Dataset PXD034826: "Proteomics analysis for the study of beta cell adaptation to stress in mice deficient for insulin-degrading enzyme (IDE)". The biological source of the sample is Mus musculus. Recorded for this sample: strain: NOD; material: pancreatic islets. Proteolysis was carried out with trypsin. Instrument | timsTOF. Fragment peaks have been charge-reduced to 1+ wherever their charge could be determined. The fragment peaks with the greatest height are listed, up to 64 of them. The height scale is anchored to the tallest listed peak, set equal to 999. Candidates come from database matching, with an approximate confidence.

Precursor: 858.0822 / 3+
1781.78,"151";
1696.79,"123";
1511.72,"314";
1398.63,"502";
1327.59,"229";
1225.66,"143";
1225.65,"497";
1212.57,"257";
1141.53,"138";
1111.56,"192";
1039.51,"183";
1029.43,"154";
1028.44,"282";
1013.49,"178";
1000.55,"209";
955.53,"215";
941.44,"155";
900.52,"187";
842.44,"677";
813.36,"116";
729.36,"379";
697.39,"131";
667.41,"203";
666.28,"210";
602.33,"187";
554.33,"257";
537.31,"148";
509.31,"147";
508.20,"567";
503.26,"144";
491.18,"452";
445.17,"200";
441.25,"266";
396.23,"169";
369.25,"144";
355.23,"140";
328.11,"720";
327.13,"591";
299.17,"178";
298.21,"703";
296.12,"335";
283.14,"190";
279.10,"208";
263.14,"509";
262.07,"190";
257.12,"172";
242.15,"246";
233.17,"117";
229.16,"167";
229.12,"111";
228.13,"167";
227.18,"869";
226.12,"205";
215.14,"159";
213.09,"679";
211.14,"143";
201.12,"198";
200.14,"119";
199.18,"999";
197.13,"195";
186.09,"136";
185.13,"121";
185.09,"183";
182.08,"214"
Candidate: LLAAGQLADALSQFHAAVDGDPDNY
Posterior probability: 0.90
Calculated mass: 2571.2241 Da | Error: +0.2 ppm | Explained intensity: 39% | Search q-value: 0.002 | From protein: DnaJ homolog subfamily C member 3 (Dnajc3, Q91YW3) | Protein positions: 47-71 | Taxon: Mus musculus | Measured neutral mass: 2571.225 Da | Peptide ends: one end was not made by the enzyme | Order not shown by the fragments: G5-Q6, A8-D21, P22-D23
What each peak is: 182.08 = y1, 296.12 = y2, 508.20 = y4, 227.18 = b2, 298.21 = b3, 369.25 = b4, 554.33 = b6, 667.41 = b7, 279.10 = y2-NH3, 491.18 = y4-NH3, 199.18 = a2, 242.15 = int(AAV), 257.12 = int(AGQ), 299.17 = int(GQL), 327.13 = int(PDN), 328.11 = int(DPD)